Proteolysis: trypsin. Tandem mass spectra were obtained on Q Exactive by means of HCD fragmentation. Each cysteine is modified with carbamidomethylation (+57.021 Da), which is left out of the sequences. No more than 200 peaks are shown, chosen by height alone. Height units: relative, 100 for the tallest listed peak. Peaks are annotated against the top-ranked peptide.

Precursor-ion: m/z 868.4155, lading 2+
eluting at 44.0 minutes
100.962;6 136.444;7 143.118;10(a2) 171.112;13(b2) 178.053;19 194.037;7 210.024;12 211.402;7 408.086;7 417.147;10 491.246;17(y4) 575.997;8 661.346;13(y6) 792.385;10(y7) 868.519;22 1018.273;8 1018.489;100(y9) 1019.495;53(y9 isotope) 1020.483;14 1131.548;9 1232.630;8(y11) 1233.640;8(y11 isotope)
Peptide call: VAEGM[Oxidation]TLPEMGLTQDK, probable, 90%
Formula: C72H122N18O27S2
Precursor error: -0.2 ppm
Matched intensity: 63%
Cleavages seen: 6 of 15